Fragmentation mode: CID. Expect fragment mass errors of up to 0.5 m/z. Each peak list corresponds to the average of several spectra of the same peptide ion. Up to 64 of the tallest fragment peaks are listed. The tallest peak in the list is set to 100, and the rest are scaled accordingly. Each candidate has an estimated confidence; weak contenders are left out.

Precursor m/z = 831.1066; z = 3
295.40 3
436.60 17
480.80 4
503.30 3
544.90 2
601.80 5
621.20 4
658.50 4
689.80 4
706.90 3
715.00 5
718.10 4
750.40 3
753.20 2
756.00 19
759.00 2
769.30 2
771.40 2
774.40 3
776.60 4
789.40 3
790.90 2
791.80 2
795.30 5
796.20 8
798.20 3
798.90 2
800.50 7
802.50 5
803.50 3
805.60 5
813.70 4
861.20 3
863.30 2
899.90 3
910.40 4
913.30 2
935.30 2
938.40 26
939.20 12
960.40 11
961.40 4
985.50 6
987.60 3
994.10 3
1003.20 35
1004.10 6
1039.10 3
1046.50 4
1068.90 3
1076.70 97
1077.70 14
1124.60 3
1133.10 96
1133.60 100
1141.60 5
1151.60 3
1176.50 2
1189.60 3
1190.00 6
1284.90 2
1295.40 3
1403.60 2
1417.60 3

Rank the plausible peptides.
ILIFEGNYLLLNKPPWSDAC[Carbamidomethyl]K
Estimated probability: 0.99

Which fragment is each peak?
y10²⁺ = 601.80, y11²⁺ = 658.50, y12²⁺ = 715.00, y19³⁺ = 756.00, y13²⁺ = 771.40, y7 = 863.30, y16²⁺ = 938.40, y8 = 960.40, y8 isotope = 961.40, y17²⁺ = 1003.20, y18²⁺ = 1076.70, y19²⁺ = 1133.10, y20²⁺ = 1189.60

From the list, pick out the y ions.
y7, y8, y10, y11, y12, y13, y16, y17, y18, y19 and y20.

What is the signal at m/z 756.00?
The peak at m/z 756.00 belongs to y19³⁺, i.e. the last 19 residues (IFEGNYLLLNKPPWSDACK), charge 3+.